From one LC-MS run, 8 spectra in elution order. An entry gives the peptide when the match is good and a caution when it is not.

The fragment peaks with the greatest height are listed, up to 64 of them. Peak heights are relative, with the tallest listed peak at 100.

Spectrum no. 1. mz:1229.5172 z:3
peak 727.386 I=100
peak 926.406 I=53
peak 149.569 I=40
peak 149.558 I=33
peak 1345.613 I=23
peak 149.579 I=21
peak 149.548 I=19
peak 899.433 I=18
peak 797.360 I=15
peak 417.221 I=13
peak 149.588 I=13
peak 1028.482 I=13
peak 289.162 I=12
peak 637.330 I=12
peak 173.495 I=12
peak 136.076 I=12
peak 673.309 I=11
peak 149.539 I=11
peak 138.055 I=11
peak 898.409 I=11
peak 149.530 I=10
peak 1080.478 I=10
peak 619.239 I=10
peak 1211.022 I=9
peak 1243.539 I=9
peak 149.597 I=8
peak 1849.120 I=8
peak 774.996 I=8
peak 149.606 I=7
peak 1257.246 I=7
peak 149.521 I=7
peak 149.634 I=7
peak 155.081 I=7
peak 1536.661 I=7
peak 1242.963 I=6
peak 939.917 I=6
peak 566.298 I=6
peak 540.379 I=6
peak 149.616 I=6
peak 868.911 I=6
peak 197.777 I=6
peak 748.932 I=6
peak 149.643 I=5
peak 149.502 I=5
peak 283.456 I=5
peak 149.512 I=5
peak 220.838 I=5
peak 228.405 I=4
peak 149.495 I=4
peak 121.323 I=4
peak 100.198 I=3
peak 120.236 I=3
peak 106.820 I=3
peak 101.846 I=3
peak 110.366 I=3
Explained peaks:
immonium Y 136.076
internal-PG 155.081
y3 289.162
y4 417.221
b2 566.298
internal-PGYEGD 619.239
b3 637.330
y13(2+) 673.309
y7 727.386
b4 797.360
a5 898.409
y9 899.433
b5 926.406
y10 1028.482
b7 1080.478
b8 1243.539
y13 1345.613
Sequences that fit:
1. [TMTpro]-C[Carbamidomethyl]TAC[Carbamidomethyl]EPGYTGQYC[Carbamidomethyl]EQC[Carbamidomethyl]APGYEGDPNVQGGR as its M+1 isotope (0.80)
Precursor neutral mass: 3685.530 Da (M+1 peak)

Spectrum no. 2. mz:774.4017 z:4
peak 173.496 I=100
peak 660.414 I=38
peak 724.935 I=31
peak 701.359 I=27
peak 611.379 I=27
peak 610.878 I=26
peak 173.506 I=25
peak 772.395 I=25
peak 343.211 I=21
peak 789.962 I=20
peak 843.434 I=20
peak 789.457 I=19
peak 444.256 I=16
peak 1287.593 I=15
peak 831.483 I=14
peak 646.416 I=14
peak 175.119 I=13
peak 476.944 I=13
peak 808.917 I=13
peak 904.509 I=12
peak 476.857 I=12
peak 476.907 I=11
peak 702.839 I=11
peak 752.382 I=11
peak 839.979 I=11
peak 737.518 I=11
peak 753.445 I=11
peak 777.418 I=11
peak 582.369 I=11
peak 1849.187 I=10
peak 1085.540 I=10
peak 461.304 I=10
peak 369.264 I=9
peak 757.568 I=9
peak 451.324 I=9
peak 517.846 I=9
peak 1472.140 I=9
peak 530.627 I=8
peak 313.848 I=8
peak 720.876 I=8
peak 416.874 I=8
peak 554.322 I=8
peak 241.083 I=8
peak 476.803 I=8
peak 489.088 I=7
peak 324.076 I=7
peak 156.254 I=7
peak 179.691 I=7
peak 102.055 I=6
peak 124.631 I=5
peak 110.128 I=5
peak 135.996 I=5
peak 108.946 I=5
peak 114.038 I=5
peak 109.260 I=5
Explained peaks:
immonium E 102.055
y1 175.119
y3 343.211
b1(2+) 369.264
y4 444.256
b3(2+) 461.304
b4(2+) 517.846
b5(2+) 582.369
b6(2+) 610.878
b6(2+) 13C 611.379
b7(2+) 660.414
y6 701.359
b8(2+) 724.935
b1 737.518
y7 772.395
b9(2+) 789.457
b9(2+) 13C 789.962
b10(2+) 839.979
y8 843.434
b11(2+) 904.509
y11 1085.540
y13 1287.593
Sequences that fit:
1. [TMTpro]-K[TMTpro]PSLEGVEETESN[Deamidated]GGQAAQETPAR (0.90)
Precursor error: +2.1 ppm
Intensity explained: 49%
Precursor neutral mass: 3093.578 Da

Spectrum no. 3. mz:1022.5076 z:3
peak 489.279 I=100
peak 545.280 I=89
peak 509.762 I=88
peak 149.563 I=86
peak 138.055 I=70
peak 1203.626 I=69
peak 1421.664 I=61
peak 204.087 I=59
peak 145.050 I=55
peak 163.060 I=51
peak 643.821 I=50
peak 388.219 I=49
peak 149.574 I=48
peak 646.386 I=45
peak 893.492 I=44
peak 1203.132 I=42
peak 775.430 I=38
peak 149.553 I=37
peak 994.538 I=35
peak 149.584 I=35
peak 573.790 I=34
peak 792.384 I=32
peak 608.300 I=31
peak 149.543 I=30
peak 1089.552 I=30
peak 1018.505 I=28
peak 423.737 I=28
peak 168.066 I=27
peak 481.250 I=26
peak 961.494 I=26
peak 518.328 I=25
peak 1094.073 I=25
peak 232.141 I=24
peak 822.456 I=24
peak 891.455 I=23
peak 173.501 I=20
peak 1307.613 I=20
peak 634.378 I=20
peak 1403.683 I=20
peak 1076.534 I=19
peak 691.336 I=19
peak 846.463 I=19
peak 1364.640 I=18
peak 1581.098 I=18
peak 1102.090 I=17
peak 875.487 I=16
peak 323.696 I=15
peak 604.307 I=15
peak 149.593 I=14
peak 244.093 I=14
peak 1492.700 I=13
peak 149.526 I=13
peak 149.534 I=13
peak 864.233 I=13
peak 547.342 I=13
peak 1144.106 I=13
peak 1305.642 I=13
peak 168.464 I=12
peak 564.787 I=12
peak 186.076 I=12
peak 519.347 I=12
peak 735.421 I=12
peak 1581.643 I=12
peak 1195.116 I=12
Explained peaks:
y2 232.141
internal-ADG 244.093
y5 489.279
b3 518.328
y6 604.307
b4 646.386
y7 691.336
b5 775.430
y8 792.384
b6 846.463
y9 891.455
b7 961.494
b8 1018.505
y11 1076.534
b9 1089.552
y14 1307.613
y15 1364.640
y16 1421.664
y17 1492.700
Sequences that fit:
1. [TMTpro]-AAAQEADGAGSAVVAAGGGSSGQVTSN[Deamidated]GSIGR (0.99)
Precursor error: +0.9 ppm
Intensity explained: 28%
Precursor neutral mass: 3064.501 Da

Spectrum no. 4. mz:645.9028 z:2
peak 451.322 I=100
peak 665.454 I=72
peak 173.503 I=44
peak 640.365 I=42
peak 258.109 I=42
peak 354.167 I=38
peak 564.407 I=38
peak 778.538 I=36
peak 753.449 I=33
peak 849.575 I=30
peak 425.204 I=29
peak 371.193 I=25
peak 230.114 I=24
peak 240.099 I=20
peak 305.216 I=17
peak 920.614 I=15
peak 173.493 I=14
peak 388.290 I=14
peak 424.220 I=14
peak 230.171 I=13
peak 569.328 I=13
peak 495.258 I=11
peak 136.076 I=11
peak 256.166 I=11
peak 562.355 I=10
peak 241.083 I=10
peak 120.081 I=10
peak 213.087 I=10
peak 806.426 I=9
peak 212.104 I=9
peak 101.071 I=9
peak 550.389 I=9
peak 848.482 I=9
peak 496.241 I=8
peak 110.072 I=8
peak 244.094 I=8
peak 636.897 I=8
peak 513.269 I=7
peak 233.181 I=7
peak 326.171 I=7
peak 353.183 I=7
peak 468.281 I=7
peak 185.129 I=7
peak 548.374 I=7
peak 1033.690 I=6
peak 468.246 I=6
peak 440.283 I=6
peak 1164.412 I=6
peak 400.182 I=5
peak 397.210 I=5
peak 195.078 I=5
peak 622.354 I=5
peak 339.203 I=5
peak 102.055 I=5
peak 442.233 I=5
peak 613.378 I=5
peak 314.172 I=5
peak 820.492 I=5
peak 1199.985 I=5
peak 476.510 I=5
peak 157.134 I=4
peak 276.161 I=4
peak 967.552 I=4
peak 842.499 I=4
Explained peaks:
a1 101.071
immonium E 102.055
internal-LA-28 157.134
internal-LA 185.129
a2 230.114
b2-18 240.099
b2-17 241.083
internal-LAA 256.166
b2 258.109
tag ion 305.216
internal-ELA 314.172
b3-18 353.183
b3-17 354.167
b3 371.193
b4-18 424.220
b4-17 425.204
b4 442.233
y1 451.322
b5-18 495.258
b5-17 496.241
b5 513.269
y2 564.407
prec-18(2+) 636.897
y3 665.454
y4 778.538
y5 849.575
y6 920.614
y7 1033.690
Sequences that fit:
1. QELAALTLK[TMTpro] (0.99)
Precursor error: +2.4 ppm
Intensity explained: 62%
Precursor neutral mass: 1289.791 Da

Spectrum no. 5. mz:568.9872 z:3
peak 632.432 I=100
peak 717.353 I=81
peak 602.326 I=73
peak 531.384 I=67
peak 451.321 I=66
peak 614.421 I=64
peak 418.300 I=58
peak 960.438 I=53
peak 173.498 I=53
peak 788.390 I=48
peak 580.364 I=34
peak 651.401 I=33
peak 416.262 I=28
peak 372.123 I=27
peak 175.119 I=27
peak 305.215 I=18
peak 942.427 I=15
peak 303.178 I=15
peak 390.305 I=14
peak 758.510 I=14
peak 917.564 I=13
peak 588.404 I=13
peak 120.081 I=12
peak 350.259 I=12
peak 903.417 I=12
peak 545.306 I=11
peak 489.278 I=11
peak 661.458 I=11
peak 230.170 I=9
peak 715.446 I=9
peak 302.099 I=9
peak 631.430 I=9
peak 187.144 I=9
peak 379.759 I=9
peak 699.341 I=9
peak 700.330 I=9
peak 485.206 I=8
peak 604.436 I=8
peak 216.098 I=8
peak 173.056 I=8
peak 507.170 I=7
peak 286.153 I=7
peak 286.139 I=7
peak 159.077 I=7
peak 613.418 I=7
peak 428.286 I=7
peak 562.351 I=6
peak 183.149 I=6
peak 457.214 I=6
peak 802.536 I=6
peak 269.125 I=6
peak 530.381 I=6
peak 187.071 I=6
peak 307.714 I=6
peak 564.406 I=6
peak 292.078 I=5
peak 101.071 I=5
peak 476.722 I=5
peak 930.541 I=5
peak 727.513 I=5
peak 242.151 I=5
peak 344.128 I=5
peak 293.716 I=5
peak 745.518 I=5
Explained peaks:
immonium Q 101.071
internal-DA-28 159.077
internal-GD 173.056
y1 175.119
internal-DA 187.071
internal-IQ 242.151
internal-IGD 286.139
y2-17 286.153
internal-DAN[Deamidated] 302.099
y2 303.178
tag ion 305.215
a1 390.305
y3 416.262
b1 418.300
b2 531.384
y4 545.306
y5 602.326
a3 604.436
b3-18 614.421
b3 632.432
y6-18 699.341
y6-17 700.330
y6 717.353
b4 745.518
y7 788.390
b5 802.536
y8 903.417
b6 917.564
y9-18 942.427
y9 960.438
Sequences that fit:
1. [TMTpro]-LLTIGDAN[Deamidated]GEIQR (0.99)
Precursor error: +1.1 ppm
Intensity explained: 64%
Precursor neutral mass: 1703.940 Da

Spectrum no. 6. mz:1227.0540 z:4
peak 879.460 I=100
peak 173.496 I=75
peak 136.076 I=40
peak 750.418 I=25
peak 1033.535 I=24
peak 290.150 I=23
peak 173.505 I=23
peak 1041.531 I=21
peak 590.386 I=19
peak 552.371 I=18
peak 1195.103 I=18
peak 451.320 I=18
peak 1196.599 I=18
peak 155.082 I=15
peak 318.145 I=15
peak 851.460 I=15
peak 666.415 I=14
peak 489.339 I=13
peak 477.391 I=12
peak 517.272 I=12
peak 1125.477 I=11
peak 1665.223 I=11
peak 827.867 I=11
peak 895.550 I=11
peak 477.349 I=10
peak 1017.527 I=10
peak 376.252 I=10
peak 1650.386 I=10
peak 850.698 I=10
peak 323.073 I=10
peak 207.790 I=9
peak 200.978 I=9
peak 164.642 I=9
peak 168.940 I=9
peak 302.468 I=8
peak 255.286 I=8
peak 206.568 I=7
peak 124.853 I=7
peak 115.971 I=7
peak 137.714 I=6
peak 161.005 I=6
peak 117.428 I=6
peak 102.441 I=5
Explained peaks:
immonium Y 136.076
internal-PG 155.082
internal-PGY 318.145
b1 376.252
y1 451.320
b2 489.339
y2 552.371
b3 590.386
y3 666.415
b4 750.418
a5 851.460
b5 879.460
b7 1033.535
y6 1041.531
b8 1196.599
Sequences that fit:
1. [TMTpro]-ALTC[Carbamidomethyl]EPGYVLTDGEC[Carbamidomethyl]TDVDEC[Carbamidomethyl]VTGTHNC[Carbamidomethyl]QAGFSC[Carbamidomethyl]QNTK[TMTpro] as its M+2 isotope (0.75)
2. [TMTpro]-ALTC[Carbamidomethyl]EPGYVLTDGEC[Carbamidomethyl]TDVDEC[Carbamidomethyl]VTGTHN[Deamidated]C[Carbamidomethyl]QAGFSC[Carbamidomethyl]QNTK[TMTpro] as its M+1 isotope (0.10)
Deamidation and a 13C precursor both add about 1 Da.
Precursor neutral mass: 4904.187 Da (M+2 peak)

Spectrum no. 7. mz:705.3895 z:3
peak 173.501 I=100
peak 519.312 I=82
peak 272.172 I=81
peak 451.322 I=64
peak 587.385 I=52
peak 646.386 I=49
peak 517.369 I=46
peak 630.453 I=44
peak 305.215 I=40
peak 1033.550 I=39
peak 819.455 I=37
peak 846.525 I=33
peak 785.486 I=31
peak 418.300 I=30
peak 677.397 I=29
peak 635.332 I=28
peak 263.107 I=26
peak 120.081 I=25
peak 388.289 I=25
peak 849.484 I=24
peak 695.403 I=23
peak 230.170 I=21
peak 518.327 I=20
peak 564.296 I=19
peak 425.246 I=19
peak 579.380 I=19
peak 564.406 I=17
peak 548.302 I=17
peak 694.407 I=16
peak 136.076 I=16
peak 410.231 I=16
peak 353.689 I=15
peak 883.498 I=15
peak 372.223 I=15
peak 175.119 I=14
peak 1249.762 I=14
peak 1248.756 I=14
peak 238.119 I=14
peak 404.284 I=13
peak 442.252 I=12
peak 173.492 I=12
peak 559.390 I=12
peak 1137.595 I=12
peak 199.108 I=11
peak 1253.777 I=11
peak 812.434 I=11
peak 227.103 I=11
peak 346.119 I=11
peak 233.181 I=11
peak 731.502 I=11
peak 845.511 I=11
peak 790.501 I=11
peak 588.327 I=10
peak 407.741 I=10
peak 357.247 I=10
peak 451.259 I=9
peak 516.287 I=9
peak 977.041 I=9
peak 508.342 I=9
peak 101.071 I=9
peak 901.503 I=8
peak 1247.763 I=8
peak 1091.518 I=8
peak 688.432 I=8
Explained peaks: none made
Sequences that fit: none found
Precursor neutral mass: 2113.147 Da

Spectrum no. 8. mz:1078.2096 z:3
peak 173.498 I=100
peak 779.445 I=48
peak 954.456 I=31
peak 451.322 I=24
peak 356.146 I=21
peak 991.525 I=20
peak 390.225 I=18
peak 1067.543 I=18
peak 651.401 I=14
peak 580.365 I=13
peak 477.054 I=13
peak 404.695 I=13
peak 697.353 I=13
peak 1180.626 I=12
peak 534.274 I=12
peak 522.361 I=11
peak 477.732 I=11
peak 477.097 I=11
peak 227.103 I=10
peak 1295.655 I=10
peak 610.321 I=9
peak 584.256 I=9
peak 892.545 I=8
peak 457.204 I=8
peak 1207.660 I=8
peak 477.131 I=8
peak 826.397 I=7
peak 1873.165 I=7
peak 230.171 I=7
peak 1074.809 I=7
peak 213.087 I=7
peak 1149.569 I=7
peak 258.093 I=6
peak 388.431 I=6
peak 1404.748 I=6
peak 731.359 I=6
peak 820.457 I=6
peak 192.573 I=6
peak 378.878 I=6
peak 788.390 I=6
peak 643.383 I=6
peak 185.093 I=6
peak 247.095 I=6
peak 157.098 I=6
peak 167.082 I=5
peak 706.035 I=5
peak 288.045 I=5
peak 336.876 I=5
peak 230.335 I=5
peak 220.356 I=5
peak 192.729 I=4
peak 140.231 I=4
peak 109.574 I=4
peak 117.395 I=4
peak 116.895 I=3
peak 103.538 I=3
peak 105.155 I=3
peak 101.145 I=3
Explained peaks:
y4(2+) 390.225
y1 451.322
internal-PSSNA 457.204
y2 522.361
b3 610.321
b4 697.353
y4 779.445
b5 826.397
b6 954.456
y6 991.525
b7 1067.543
b8 1180.626
b9 1295.655
Sequences that fit:
1. [TMTpro]-SSMSEQILDTTLSSPSSNAPDPC[Carbamidomethyl]AK[TMTpro] as its M+1 isotope (0.90)
Intensity explained: 36%
Precursor neutral mass: 3231.607 Da (M+1 peak)

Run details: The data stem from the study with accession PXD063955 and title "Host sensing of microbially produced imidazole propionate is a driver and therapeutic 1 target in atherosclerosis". Derived from Mus musculus. Proteins were digested with trypsin. Mass spectrometer Orbitrap Fusion, fragmentation HCD.